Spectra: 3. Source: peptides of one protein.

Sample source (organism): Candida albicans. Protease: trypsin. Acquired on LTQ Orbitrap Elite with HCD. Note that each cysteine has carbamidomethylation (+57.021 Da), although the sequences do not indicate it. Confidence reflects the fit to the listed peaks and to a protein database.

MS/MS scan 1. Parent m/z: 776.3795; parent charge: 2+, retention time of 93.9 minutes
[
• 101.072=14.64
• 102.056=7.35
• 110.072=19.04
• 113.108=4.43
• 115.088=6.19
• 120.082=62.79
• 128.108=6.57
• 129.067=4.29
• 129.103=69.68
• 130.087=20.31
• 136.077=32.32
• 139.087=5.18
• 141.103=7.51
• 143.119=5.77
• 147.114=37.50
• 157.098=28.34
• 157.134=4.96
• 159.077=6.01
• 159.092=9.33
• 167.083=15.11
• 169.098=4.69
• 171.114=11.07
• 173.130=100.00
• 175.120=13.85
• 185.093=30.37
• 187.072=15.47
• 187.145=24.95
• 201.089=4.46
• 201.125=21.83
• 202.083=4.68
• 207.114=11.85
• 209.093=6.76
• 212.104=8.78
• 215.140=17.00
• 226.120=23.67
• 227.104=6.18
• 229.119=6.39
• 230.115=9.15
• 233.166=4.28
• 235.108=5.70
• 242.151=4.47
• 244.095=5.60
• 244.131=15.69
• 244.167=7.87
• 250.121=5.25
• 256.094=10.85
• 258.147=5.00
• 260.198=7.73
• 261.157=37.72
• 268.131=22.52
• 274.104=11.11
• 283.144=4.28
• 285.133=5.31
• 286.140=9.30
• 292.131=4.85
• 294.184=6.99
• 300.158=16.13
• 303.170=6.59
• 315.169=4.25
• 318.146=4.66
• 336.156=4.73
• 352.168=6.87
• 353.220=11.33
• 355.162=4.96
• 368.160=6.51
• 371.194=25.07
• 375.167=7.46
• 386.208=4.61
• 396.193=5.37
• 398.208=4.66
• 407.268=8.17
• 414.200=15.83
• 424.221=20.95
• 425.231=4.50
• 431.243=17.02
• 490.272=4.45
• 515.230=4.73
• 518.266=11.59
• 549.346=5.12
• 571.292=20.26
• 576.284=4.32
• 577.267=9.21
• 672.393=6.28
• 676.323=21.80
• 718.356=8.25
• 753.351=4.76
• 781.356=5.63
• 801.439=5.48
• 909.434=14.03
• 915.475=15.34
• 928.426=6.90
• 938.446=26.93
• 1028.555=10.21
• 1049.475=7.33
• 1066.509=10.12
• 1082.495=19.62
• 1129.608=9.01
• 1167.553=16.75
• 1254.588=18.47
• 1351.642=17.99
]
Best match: SIPSTQYGFFYNK
Reliability: 99%
Lower-ranked matches: none in contention
Assignments:
147.11	y1+
261.16	y2+
424.22	y3+
571.29	y4+
718.36	y5+
938.45	y7+
1066.51	y8+
1167.55	y9+
1254.59	y10+
1351.64	y11+
676.32	y11++
201.13	b2+
129.10	y1-H2O+
130.09	y1-NH3+
244.13	y2-NH3+
1049.48	y8-NH3+
173.13	a2+
268.13	internal PST-H2O
286.14	internal PST
352.17	internal GFF
368.16	internal YGF
414.20	internal PSTQ
515.23	internal YGFF
577.27	internal PSTQY
101.07	immonium Q
120.08	immonium F
136.08	immonium Y
Probable co-eluting peptide: ADSFTLNELQHFK [z=2] - b2+ 187.07, b3+ 274.10, y2+ 294.18, y3+ 431.24, y7+ 915.48, y8+ 1028.56, y9+ 1129.61

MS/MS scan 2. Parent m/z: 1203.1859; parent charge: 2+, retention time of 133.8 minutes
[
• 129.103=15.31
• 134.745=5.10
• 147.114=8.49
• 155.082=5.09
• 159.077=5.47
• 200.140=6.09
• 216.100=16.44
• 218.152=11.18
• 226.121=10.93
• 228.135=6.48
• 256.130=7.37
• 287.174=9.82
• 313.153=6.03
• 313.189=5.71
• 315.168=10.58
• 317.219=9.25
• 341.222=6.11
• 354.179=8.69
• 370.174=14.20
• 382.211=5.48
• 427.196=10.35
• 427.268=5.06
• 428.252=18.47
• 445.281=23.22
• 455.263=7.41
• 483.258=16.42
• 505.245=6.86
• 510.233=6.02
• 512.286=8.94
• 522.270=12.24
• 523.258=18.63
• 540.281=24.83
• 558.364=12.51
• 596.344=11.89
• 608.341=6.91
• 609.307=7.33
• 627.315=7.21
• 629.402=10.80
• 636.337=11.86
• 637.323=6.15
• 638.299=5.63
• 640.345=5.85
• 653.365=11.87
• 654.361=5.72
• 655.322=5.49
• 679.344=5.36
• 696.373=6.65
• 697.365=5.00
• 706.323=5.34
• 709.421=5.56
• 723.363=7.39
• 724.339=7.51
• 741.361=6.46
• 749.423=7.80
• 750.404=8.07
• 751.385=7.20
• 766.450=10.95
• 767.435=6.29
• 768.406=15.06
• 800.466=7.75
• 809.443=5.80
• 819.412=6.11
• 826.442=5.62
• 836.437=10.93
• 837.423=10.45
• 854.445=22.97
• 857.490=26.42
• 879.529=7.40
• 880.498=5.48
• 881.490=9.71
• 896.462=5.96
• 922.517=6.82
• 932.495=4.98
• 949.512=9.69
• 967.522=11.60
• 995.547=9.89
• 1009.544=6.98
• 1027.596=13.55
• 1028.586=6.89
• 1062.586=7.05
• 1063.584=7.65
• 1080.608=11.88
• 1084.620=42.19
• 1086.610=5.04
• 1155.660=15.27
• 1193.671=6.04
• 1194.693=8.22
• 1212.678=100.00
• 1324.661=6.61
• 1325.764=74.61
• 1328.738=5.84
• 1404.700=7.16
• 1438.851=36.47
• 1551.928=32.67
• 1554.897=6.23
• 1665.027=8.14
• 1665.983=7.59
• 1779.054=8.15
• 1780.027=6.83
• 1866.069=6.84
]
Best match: SAGVGPASNILIIGAGGLGGNAIQVAK
Reliability: 99%
Lower-ranked matches: none in contention
Assignments:
147.11	y1+
218.15	y2+
317.22	y3+
445.28	y4+
558.36	y5+
629.40	y6+
800.47	y8+
857.49	y9+
1027.60	y11+
1084.62	y12+
1155.66	y13+
1212.68	y14+
1325.76	y15+
1438.85	y16+
1551.93	y17+
1665.03	y18+
1779.05	y19+
1866.07	y20+
159.08	b2+
216.10	b3+
315.17	b4+
540.28	b7+
627.32	b8+
741.36	b9+
854.45	b10+
967.52	b11+
1080.61	b12+
129.10	y1-H2O+
200.14	y2-H2O+
427.27	y4-H2O+
428.25	y4-NH3+
354.18	b5-H2O+
522.27	b7-H2O+
609.31	b8-H2O+
724.34	b9-NH3+
836.44	b10-H2O+
837.42	b10-NH3+
949.51	b11-H2O+
1063.58	b12-NH3+
287.17	a4+
512.29	a7+
826.44	a10+
155.08	internal GP
226.12	internal GPA
228.14	internal NI
256.13	internal PAS
313.15	internal GPAS
313.19	internal AIQ
341.22	internal NIL
370.17	internal PASN
483.26	internal PASNI
596.34	internal PASNIL

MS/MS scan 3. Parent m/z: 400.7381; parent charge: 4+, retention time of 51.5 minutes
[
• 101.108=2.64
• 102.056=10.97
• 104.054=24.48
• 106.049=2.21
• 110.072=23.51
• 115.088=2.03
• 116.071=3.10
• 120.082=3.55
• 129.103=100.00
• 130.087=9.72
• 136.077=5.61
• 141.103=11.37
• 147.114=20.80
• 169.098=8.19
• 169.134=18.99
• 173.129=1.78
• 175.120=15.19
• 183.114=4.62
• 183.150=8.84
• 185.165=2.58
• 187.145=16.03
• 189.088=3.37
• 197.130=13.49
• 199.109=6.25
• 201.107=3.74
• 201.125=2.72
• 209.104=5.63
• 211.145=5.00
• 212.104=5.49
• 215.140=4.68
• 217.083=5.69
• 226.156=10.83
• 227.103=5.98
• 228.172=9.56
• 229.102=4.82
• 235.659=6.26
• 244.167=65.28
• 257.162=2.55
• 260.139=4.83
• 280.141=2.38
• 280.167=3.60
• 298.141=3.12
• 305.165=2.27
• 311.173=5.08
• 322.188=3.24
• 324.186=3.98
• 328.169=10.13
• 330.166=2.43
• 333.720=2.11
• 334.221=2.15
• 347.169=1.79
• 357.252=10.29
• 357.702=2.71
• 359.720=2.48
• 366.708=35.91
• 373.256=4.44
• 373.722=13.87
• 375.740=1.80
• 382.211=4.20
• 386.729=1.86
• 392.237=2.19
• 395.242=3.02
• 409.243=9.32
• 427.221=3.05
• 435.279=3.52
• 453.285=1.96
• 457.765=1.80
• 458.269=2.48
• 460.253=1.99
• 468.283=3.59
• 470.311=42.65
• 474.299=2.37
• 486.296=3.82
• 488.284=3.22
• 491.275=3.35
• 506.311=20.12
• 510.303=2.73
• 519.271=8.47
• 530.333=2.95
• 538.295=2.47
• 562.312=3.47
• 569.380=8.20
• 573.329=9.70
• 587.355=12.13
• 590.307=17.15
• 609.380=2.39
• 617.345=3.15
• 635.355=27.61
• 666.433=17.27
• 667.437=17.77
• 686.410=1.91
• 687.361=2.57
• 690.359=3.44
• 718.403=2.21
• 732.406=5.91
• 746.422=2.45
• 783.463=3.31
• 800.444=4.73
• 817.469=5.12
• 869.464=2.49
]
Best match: VKPNVAHAPLSELPK
Reliability: 99%
Lower-ranked matches: none in contention
Assignments:
147.11	y1+
244.17	y2+
357.25	y3+
486.30	y4+
573.33	y5+
686.41	y6+
783.46	y7+
392.24	y7++
228.17	b2+
609.38	b6+
373.72	b7++
817.47	b8+
409.24	b8++
457.77	b9++
129.10	y1-H2O+
130.09	y1-NH3+
226.16	y2-H2O+
468.28	y4-H2O+
211.15	b2-NH3+
800.44	b8-NH3+
718.40	b14-H2O++
280.14	internal AHA
311.17	internal PNV
330.17	internal LSE
382.21	internal PNVA
427.22	internal PLSE
519.27	internal PNVAH
590.31	internal PNVAHA
101.11	immonium K
102.06	immonium E
110.07	immonium H
Probable co-eluting peptide: MPVPVVR [z=2] - y1+ 175.12, b2+ 229.10, b3+ 328.17, y3+ 373.26, y4+ 470.31, y5+ 569.38, y6+ 666.43

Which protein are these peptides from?
Adh5p (ADH5, A0A1D8PS45).

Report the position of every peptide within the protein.
SIPSTQYGFFYNK (2-14), SAGVGPASNILIIGAGGLGGNAIQVAK (165-191), VKPNVAHAPLSELPK (304-318).

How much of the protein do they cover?
The peptides include 55 of the 336 residues of the protein (16%).